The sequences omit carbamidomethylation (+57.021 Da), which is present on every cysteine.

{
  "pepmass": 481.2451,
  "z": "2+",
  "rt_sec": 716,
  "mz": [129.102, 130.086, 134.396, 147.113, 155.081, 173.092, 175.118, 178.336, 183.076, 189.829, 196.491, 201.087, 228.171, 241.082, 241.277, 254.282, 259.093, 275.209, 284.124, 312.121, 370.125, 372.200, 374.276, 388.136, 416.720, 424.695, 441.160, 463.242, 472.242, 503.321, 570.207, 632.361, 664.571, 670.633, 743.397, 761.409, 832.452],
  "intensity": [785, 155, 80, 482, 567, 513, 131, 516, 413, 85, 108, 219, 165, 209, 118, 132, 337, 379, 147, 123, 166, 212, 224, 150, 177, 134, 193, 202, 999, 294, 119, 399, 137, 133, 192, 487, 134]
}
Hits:
1) EAEEEVKK [99%]
Theoretical neutral mass: 960.4764 Da
Bond coverage: 7 of 7
Observed mass: 960.476 Da
Assigned peaks:
y1	147.11
y2	275.21
y3	374.28
y4	503.32
y5	632.36
y6	761.41
y7	832.45
y7²⁺	416.72
b2	201.09
y1-H2O	129.10
y1-NH3	130.09
y6-H2O	743.40
y6-H2O²⁺	372.20
b2-H2O	183.08
b3-H2O	312.12
b4-H2O	441.16
b5-H2O	570.21
a2	173.09
precursor-H2O²⁺	472.24
internal VK	228.17
internal EE-H2O	241.08
internal EE	259.09
internal EEE-H2O	370.13
internal EEE	388.14

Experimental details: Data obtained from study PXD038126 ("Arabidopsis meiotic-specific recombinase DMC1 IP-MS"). Organism: Arabidopsis thaliana. Anti-FLAG immunoprecipitation; reduction with DTT, acrylamide alkylation, FASP trypsin digestion; nanoLC (EASY-nLC 1200, C18) coupled to Orbitrap Fusion Lumos, HCD data-dependent MS/MS; Proteome Discoverer/Mascot search with lysine ubiquitination. Sample conditions: treatment: anti-FLAG immunoprecipitation. The proteins had been digested by trypsin. The measurements used Orbitrap Fusion Lumos as the mass spectrometer and HCD for fragmentation.